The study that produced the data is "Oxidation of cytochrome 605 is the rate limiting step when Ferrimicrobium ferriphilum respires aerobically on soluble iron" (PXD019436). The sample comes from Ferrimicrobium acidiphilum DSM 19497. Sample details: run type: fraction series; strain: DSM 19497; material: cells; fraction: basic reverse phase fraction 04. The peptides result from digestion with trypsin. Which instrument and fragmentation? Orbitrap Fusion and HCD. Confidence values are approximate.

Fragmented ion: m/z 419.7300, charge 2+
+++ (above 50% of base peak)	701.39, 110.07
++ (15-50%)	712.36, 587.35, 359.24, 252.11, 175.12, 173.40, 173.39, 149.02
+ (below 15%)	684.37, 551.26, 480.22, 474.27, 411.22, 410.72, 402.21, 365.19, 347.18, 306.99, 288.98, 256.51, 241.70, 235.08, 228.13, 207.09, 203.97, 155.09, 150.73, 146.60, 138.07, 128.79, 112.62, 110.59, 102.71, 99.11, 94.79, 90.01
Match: HNLDAIR [99%]
Modified residues: none; Theoretical neutral mass: 837.4457 Da; Share of listed intensity explained: 71%; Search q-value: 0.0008; Protein: Ycf48-like protein (hcf1361, A0A0D8FWB3); Location: 275-281; Protein's organism: Ferrimicrobium acidiphilum; Order not fixed by the main ion series: none
Fragment assignments: 175.12 = y_1, 359.24 = y_3, 474.27 = y_4, 587.35 = y_5, 701.39 = y_6, 252.11 = b_2, 365.19 = b_3, 480.22 = b_4, 551.26 = b_5, 684.37 = y_6-NH3, 235.08 = b_2-NH3, 347.18 = b_3-H2O, 410.72 = p-H2O(2+), 411.22 = p-NH3(2+), 228.13 = int. NL, 110.07 = imm(H)